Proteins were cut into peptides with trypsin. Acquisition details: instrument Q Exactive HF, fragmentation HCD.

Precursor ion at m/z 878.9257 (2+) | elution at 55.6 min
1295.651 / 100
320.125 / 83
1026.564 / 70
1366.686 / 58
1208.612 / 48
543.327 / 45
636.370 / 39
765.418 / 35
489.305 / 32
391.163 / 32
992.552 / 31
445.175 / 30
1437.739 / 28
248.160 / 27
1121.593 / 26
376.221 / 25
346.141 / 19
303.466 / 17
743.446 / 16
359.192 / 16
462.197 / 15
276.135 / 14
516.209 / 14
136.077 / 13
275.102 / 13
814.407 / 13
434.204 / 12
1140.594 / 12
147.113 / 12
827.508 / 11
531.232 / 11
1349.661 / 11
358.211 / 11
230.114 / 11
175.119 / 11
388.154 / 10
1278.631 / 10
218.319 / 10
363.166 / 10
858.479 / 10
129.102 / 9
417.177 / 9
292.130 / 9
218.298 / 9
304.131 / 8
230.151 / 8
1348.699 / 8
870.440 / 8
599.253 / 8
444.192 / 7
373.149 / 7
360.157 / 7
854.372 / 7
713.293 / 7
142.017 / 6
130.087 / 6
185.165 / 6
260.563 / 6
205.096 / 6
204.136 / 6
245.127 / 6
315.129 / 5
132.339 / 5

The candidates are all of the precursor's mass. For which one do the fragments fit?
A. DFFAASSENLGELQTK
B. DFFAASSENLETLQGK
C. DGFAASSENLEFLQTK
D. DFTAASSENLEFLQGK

Best fit: C

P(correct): 99%
Peak identities: y11 = 1295.65, b3 = 320.13, y12 = 1366.69, y10 = 1208.61, y5 = 636.37, y6 = 765.42, y4 = 489.31, b4 = 391.16, y8 = 992.55, y13 = 1437.74, y2 = 248.16, y9 = 1121.59, y3 = 376.22, y3-NH3 = 359.19, b5 = 462.20, int(GFA) = 276.14, a5 = 434.20, y1 = 147.11, y12-NH3 = 1349.66, y3-H2O = 358.21, int(QT) = 230.11, y11-NH3 = 1278.63, a4 = 363.17, y1-H2O = 129.10, a3 = 292.13, y2-H2O = 230.15, b5-H2O = 444.19, b4-H2O = 373.15, y1-NH3 = 130.09, int(GF) = 205.10